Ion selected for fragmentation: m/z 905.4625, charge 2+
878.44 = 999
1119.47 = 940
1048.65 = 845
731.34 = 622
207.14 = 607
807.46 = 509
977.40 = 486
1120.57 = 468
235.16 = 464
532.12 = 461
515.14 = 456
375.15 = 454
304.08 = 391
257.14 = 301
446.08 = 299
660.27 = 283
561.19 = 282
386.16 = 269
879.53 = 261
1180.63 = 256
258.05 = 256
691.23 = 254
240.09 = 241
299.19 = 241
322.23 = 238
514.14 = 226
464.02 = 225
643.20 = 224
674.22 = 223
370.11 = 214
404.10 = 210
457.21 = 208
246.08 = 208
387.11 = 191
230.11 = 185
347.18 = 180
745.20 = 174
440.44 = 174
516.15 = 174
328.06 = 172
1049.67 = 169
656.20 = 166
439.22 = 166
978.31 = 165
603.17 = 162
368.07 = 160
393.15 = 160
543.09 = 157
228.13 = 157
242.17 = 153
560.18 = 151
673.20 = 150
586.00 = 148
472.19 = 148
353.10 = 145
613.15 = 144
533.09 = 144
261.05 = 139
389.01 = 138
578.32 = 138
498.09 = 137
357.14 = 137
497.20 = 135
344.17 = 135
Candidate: SFSAANLAAVFAQQQEK - 99%
Modified residues: none
Molecular formula: C80H124N22O26
Error: +2.6 ppm
Explained intensity: 63%
Cleavages seen: 13 of 16
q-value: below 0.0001
Protein: Putative tyrosine-protein kinase YveL (yveL, P71051)
Taxon: Bacillus subtilis
Residues the ladder does not order: S1-F2, Q15-K17
Matched peaks: 404.10: y3 | 532.12: y4 | 660.27: y5 | 731.34: y6 | 878.44: y7 | 977.40: y8 | 1048.65: y9 | 1119.47: y10 | 235.16: b2 | 322.23: b3 | 393.15: b4 | 464.02: b5 | 578.32: b6 | 691.23: b7 | 386.16: y3-H2O | 514.14: y4-H2O | 643.20: y5-NH3 | 304.08: b3-H2O | 375.15: b4-H2O | 446.08: b5-H2O | 560.18: b6-H2O | 561.19: b6-NH3 | 673.20: b7-H2O | 674.22: b7-NH3 | 207.14: a2 | 745.20: y14++ or b8-NH3 | 533.09: y4 isotope | 879.53: y7 isotope | 978.31: y8 isotope | 1049.67: y9 isotope | 1120.57: y10 isotope

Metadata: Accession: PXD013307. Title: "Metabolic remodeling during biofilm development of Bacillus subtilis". Sample: Bacillus subtilis subsp. subtilis NCIB 3610 = ATCC 6051 = DSM 10. The sample: strain: NCIB 3610; material: pellicle biofilm cells; time: 32 h. Cleaved with trypsin. The data were collected using HCD fragmentation. Fragment masses are of low resolution, good to about 0.5 m/z.